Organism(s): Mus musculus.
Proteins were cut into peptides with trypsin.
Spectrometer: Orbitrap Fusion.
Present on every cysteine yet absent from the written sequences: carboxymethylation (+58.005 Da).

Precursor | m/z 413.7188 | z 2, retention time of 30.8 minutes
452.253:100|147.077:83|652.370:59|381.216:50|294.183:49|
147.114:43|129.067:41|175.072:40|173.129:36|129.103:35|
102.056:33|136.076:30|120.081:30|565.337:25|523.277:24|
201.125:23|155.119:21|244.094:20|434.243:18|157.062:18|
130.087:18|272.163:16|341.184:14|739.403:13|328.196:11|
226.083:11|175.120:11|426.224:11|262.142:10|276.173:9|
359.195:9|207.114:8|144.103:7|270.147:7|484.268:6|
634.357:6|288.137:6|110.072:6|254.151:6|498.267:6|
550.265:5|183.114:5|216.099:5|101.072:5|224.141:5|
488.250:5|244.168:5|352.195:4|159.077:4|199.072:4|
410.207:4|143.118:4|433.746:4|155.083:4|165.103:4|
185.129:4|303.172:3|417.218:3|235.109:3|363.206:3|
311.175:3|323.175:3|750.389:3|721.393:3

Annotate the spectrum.
147.114 y1 +K | 294.183 y2 +F | 381.216 y3 +S | 452.253 y4 +A | 565.337 y5 +I | 652.370 y6 +S | 739.403 y7 +S | 175.072 b2 +SS | 129.103 y1-H2O | 130.087 y1-NH3 | 276.173 y2-H2O | 363.206 y3-H2O | 434.243 y4-H2O | 634.357 y6-H2O | 721.393 y7-H2O | 157.062 b2-H2O | 244.094 b3-H2O | 147.077 a2 | 159.077 int AS | 173.129 int SI-CO | 183.114 int SI-H2O | 185.129 int IA | 201.125 int SI | 207.114 int SF-CO | 235.109 int SF | 254.151 int SIA-H2O | 272.163 int SIA | 359.195 int SSIA | 120.081 Imm-F

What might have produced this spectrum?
{"SSSIASFK": "99%"}

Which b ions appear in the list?
b2.